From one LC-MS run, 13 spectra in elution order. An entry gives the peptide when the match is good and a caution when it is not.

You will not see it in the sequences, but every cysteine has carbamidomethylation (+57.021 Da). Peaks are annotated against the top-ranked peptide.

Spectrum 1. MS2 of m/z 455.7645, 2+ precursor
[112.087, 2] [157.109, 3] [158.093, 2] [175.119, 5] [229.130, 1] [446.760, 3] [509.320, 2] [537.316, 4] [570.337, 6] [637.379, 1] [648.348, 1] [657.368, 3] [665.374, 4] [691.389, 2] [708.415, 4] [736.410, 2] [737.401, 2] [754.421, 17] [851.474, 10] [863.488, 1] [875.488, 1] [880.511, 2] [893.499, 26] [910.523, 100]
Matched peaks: 175.119 -> y1 | 570.337 -> y5 | 657.368 -> y6 | 754.421 -> y7 | 537.316 -> b5 | 665.374 -> b6 | 736.410 -> b7 | 157.109 -> y1-H2O | 158.093 -> y1-NH3 | 229.130 -> y2-NH3 | 737.401 -> y7-NH3 | 648.348 -> b6-NH3 | 509.320 -> a5 | 637.379 -> a6 | 708.415 -> a7 | 446.760 -> parent-H2O++ | 910.523 -> parent | 112.087 -> Imm-R-NH3
Ranking: {"RPSPVQAR": "90%"}
Theoretical neutral mass: 909.5144 Da

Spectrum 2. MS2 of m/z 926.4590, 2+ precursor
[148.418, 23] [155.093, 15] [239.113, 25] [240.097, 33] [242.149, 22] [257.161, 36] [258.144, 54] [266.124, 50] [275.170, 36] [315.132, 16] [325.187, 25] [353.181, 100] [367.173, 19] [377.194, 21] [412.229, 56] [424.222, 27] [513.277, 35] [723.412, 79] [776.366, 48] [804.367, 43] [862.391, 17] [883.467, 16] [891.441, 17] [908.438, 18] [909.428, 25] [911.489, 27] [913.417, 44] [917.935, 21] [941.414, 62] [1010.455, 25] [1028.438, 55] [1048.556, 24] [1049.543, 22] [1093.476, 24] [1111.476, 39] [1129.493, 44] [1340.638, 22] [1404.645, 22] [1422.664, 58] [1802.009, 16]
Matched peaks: 275.170 -> y2 | 412.229 -> y3 | 513.277 -> y4 | 723.412 -> y6 | 911.489 -> y8 | 1048.556 -> y9 | 240.097 -> b2 | 353.181 -> b3 | 424.222 -> b4 | 804.367 -> b7 | 941.414 -> b8 | 1028.438 -> b9 | 1129.493 -> b10 | 257.161 -> y2-H2O | 258.144 -> y2-NH3 | 1111.476 -> b10-H2O | 1422.664 -> b13-H2O | 325.187 -> a3 | 776.366 -> a7 | 917.935 -> parent-NH3++ | 239.113 -> int TH | 242.149 -> int QL | 266.124 -> int HQ | 367.173 -> int THQ
Ranking: {"(pyro)-QQLAQDHHSTPLTHQK": "99%"}
Theoretical neutral mass: 1850.9024 Da | From protein: Uncharacterized protein (g.29255, A0A1B6FNW6)

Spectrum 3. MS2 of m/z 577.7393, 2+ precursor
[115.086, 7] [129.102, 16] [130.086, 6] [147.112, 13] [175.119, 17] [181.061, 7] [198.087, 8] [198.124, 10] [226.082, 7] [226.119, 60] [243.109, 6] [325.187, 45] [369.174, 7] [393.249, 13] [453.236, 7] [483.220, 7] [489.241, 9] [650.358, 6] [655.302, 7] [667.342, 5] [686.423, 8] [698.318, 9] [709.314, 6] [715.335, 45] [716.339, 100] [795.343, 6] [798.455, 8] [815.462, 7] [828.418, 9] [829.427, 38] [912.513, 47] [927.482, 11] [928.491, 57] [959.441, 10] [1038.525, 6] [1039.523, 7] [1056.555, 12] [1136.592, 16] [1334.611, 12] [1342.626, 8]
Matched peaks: 147.112 -> y1 | 795.343 -> y6 | 129.102 -> y1-H2O | 130.086 -> y1-NH3
Ranking: {"ETEDCLMEK": "90%"}
Theoretical neutral mass: 1153.4631 Da | From protein: Uncharacterized protein (g.23314, A0A1B6GYN9)

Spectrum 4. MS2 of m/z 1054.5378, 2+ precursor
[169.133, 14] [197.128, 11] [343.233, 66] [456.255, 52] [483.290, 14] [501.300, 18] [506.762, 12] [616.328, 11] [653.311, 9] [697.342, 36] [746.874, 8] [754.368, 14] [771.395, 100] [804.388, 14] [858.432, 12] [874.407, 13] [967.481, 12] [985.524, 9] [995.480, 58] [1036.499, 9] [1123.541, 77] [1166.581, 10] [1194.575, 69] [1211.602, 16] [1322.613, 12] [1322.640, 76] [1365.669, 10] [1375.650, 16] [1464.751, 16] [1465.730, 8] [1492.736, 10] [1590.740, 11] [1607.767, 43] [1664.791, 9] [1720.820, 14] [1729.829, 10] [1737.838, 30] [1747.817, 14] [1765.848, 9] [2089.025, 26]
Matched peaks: 343.233 -> y3 | 501.300 -> y5 | 616.328 -> y6 | 985.524 -> y10 | 456.255 -> b4 | 771.395 -> b7 | 858.432 -> b8 | 995.480 -> b9 | 1123.541 -> b10 | 1194.575 -> b11 | 1322.640 -> b12 | 697.342 -> b13++ | 1492.736 -> b14 | 746.874 -> b14++ | 1607.767 -> b15 | 804.388 -> b15++ | 1664.791 -> b16 | 1765.848 -> b17 | 483.290 -> y5-H2O | 967.481 -> y19-H2O++ | 754.368 -> b7-NH3 | 653.311 -> b12-NH3++ | 1375.650 -> b13-H2O | 1590.740 -> b15-NH3 | 1747.817 -> b17-H2O | 874.407 -> b17-H2O++ | 1166.581 -> a11 | 1464.751 -> a14 | 1737.838 -> a17 | 169.133 -> int PV-CO | 197.128 -> int PV
Ranking: {"RIADTVDSHQAQAVDGTPVK": "99%"}
Theoretical neutral mass: 2107.0658 Da | From protein: Hemocyanin/hexamerin middle domain-containing protein (g.21749, A0A1B6FNL6)

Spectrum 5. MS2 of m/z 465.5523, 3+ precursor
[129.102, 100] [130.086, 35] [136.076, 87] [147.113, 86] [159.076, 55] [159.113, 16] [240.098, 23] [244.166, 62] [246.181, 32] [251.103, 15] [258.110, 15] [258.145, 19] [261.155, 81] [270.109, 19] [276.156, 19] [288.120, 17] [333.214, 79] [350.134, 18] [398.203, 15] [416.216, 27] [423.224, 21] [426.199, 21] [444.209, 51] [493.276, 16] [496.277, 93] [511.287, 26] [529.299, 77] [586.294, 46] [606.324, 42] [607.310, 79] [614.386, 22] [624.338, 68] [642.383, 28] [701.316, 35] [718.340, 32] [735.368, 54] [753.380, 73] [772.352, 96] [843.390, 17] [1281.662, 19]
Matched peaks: 147.113 -> y1 | 244.166 -> y2 | 129.102 -> y1-H2O | 130.086 -> y1-NH3 | 136.076 -> Imm-Y
Ranking: {"YM(ox)ELHANEFPK": "60%"}
Looks chimeric with: IKGTELEQYSVK (3+), giving 246.181 -> y2 | 333.214 -> y3 | 496.277 -> y4 | 529.299 -> b5 | 624.338 -> y5 | 642.383 -> b6 | 753.380 -> y6 | 1281.662 -> y11

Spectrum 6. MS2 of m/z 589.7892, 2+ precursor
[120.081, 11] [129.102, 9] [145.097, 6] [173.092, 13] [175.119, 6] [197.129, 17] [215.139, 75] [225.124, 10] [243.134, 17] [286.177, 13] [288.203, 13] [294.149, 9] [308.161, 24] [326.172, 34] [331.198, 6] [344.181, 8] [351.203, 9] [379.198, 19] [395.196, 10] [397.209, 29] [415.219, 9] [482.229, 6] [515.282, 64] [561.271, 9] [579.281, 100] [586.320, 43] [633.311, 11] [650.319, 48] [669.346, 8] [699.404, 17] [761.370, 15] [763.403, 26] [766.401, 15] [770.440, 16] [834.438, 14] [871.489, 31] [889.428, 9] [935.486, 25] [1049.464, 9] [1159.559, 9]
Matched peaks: 175.119 -> y1 | 633.311 -> y5 | 761.370 -> y6 | 889.428 -> y7 | 120.081 -> Imm-F
Ranking: {"AAFQQNSAWR": "90%"}
Theoretical neutral mass: 1177.5629 Da | From protein: Aldehyde dehydrogenase domain-containing protein (g.25800, A0A1B6FFT3)
Looks chimeric with: EITALAPSTM(ox)K (2+), giving 243.134 -> b2 | 294.149 -> y2 | 344.181 -> b3 | 395.196 -> y3 | 415.219 -> b4 | 482.229 -> y4 | 579.281 -> y5 | 650.319 -> y6 | 763.403 -> y7 | 834.438 -> y8 | 935.486 -> y9

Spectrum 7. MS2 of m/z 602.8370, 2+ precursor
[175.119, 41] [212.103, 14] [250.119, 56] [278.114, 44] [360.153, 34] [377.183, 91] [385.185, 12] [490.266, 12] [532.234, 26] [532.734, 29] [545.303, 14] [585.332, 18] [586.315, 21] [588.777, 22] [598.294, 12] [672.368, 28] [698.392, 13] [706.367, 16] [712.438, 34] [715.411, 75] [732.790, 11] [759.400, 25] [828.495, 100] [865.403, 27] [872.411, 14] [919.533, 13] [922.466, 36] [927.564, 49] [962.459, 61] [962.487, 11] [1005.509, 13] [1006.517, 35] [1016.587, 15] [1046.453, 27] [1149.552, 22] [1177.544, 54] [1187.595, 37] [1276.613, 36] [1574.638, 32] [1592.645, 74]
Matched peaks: 545.303 -> y7 | 715.411 -> y9 | 828.495 -> y10 | 927.564 -> y11 | 278.114 -> b2 | 377.183 -> b3 | 490.266 -> b4 | 360.153 -> b3-NH3 | 250.119 -> a2
Ranking: {"NYVIIGGGAAAAK": "90%"}
Theoretical neutral mass: 1203.6612 Da

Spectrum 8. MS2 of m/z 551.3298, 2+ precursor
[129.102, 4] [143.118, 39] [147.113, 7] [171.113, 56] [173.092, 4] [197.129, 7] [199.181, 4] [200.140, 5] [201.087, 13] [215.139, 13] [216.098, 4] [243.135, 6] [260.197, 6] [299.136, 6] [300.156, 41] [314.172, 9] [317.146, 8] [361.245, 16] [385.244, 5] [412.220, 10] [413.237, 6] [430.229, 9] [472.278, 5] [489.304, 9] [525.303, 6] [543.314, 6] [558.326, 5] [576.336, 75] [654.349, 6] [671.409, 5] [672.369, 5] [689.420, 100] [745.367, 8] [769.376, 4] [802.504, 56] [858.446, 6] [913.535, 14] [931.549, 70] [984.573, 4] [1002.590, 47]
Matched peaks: 147.113 -> y1 | 260.197 -> y2 | 361.245 -> y3 | 489.304 -> y4 | 576.336 -> y5 | 689.420 -> y6 | 802.504 -> y7 | 931.549 -> y8 | 1002.590 -> y9 | 171.113 -> b2 | 300.156 -> b3 | 413.237 -> b4 | 129.102 -> y1-H2O | 472.278 -> y4-NH3 | 558.326 -> y5-H2O | 671.409 -> y6-H2O | 913.535 -> y8-H2O | 984.573 -> y9-H2O | 143.118 -> a2 | 385.244 -> a4 | 173.092 -> int AE-CO | 197.129 -> int TL-H2O | 201.087 -> int AE | 215.139 -> int TL | 216.098 -> int SQ | 243.135 -> int EI | 299.136 -> int SQT-H2O | 314.172 -> int AEI | 317.146 -> int SQT | 430.229 -> int ISQT
Ranking: {"VAEIISQTLK": "99%"}
Theoretical neutral mass: 1100.6441 Da | From protein: Fatty acid synthase (g.38089, A0A1B6G8I5)

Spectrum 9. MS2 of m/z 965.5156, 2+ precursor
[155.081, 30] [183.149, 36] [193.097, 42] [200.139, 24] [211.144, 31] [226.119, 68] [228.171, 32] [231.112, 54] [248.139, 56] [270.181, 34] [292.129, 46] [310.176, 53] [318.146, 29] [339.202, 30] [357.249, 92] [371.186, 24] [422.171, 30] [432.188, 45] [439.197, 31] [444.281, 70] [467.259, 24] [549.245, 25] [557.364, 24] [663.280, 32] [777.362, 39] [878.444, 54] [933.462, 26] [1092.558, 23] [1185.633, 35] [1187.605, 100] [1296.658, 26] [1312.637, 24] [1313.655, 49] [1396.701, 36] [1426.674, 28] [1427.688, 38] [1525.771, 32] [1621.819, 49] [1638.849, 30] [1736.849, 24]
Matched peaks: 357.249 -> y3 | 444.281 -> y4 | 557.364 -> y5 | 1185.633 -> y10 | 228.171 -> b2 | 1296.658 -> y11-NH3 | 1525.771 -> y13-CH4SO | 1638.849 -> y14-CH4SO | 211.144 -> b2-NH3
Ranking: {"VKLEM(ox)QEQLEELSPIK": "90%"}
Theoretical neutral mass: 1929.0129 Da

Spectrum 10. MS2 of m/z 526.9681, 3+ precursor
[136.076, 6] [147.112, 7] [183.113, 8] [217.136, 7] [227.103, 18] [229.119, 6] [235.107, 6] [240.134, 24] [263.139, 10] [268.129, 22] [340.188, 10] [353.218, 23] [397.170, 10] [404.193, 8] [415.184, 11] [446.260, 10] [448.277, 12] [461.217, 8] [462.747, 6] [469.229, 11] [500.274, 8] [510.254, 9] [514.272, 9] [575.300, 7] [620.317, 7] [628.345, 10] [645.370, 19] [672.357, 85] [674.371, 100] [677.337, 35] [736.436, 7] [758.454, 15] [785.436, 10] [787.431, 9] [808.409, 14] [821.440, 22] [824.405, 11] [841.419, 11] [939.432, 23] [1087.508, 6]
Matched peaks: 147.112 -> y1 | 448.277 -> y4 | 674.371 -> y6 | 821.440 -> y7 | 645.370 -> b5 | 758.454 -> b6 | 628.345 -> b5-NH3 | 404.193 -> int FQQ | 415.184 -> int PEST
Ranking: {"IKFQQIFPESTIK": "90%"}
Theoretical neutral mass: 1577.8817 Da | From protein: ABC transporter domain-containing protein (g.20062, A0A1B6F927)

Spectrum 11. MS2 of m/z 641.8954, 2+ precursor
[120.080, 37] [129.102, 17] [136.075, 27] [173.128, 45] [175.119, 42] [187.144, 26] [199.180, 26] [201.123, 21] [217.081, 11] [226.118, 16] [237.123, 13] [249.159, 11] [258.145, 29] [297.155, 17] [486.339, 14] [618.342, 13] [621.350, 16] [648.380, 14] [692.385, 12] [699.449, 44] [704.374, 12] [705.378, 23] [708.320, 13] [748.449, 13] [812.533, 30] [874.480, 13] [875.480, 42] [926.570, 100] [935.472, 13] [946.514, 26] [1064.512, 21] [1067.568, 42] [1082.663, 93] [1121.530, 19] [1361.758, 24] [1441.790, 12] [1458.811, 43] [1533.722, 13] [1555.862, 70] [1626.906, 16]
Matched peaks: 175.119 -> y1 | 486.339 -> y4 | 699.449 -> y6 | 812.533 -> y7 | 926.570 -> y8 | 1082.663 -> y10 | 201.123 -> b2 | 258.145 -> b3 | 173.128 -> a2
Ranking: {"SIGVNLNVVLVR": "99%"}
Theoretical neutral mass: 1281.7769 Da

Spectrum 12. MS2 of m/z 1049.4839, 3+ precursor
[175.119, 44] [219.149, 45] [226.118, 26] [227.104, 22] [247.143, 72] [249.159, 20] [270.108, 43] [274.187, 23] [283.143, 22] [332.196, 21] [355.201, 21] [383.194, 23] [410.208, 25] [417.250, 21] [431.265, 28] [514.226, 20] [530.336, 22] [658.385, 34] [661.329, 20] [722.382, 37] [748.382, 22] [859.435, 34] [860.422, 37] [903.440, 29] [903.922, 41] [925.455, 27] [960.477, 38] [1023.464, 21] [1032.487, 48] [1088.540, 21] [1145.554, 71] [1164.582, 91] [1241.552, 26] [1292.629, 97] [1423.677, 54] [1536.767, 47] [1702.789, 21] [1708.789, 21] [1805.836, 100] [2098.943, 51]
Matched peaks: 175.119 -> y1 | 274.187 -> y2 | 722.382 -> y6 | 859.435 -> y7 | 960.477 -> y8 | 1088.540 -> y9 | 1145.554 -> y10 | 1292.629 -> y11 | 1423.677 -> y12 | 1536.767 -> y13 | 1708.789 -> y15 | 1805.836 -> y16 | 903.440 -> y16++ | 247.143 -> b2 | 410.208 -> b3 | 1241.552 -> b24++ | 219.149 -> a2 | 270.108 -> int PGD | 383.194 -> int PGDI
Ranking: {"VFYLNGGGAEDSMPGDIMFGQTHGVYEVR": "99%"}
Theoretical neutral mass: 3145.4274 Da

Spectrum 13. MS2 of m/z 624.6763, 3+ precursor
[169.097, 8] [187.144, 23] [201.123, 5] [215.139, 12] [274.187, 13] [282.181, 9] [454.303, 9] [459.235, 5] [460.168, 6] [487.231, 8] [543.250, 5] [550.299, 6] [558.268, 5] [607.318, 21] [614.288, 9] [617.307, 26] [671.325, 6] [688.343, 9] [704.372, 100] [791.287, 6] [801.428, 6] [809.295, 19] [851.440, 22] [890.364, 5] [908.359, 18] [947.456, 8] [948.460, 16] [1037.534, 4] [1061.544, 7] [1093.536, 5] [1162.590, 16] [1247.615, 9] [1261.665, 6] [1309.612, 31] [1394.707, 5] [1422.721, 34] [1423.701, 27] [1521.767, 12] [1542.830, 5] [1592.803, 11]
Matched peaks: 454.303 -> y4
Ranking: {"VNIYPPTLYEDLPPLK": "60%"}

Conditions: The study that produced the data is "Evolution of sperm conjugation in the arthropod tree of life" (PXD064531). Experimental condition: organism: Cuerna striata; material: spermatostyles (pooled from several males); extract: SDS-PAGE gel slice, in-gel tryptic digest; fraction: gel slice 2. Proteolysis was carried out with trypsin. The instrument was Orbitrap Fusion Lumos.